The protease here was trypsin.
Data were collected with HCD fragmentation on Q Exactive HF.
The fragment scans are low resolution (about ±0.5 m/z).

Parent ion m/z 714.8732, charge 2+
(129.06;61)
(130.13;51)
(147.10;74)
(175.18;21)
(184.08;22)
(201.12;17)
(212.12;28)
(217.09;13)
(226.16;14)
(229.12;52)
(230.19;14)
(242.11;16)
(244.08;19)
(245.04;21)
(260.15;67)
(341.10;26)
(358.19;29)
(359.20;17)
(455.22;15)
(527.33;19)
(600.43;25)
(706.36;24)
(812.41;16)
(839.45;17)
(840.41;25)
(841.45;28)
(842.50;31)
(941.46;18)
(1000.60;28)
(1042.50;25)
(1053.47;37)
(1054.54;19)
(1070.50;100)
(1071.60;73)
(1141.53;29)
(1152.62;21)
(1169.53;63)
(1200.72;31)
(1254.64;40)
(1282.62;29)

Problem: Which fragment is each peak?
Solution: 147.10 y1, 260.15 y2, 1000.60 y8, 1071.60 y9, 1200.72 y10, 229.12 b2, 358.19 b3, 812.41 b7, 941.46 b8, 1070.50 b9, 1169.53 b10, 1282.62 b11, 129.06 y1-H2O, 242.11 y2-H2O, 212.12 b2-NH3, 341.10 b3-NH3, 1053.47 b9-NH3, 1152.62 b10-NH3, 201.12 a2, 1042.50 a9, 1141.53 a10

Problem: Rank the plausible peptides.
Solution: NNEANLREEVLK - high